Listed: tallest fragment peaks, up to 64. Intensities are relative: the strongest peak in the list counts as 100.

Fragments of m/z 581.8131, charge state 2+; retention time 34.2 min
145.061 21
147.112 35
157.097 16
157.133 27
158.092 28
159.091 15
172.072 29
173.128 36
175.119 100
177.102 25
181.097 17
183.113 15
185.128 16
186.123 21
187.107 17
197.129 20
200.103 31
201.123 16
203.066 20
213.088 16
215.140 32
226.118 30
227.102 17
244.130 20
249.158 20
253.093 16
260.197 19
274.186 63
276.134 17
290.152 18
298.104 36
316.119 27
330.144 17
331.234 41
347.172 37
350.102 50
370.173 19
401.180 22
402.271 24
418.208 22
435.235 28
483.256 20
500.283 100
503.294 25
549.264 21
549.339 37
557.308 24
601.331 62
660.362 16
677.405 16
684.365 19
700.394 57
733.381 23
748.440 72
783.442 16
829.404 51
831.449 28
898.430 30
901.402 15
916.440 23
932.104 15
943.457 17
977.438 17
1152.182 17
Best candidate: GSGNVAQFAALK (99%)
Mass error: -2.2 ppm | Bonds covered: 7 of 11 | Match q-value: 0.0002 | From protein: Glutamate dehydrogenase (MMYC01_205744, A0A175W1X3) | Peptide ends: one end was not made by the enzyme | Order taken from the database: G1-S2, G3-V5, A6-Q7
Annotated peaks:
145.061 b2
147.112 y1
260.197 y2
331.234 y3
402.271 y4
549.339 y5
748.440 y7

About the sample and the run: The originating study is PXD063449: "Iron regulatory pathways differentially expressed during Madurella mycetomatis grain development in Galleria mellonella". The sample originates from Madurella mycetomatis. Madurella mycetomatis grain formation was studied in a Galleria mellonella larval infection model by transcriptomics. Sample details: strain: MM55; material: mycelia; treatment: iron limitation; time: 7 days; medium: iron-deplete yeast nitrogen base with glucose and glutamine, pH 6.5; extract: SDS lysate, FASP tryptic digest. The enzyme used for digestion was trypsin. Instrument used: Q Exactive. Fragmentation used: HCD.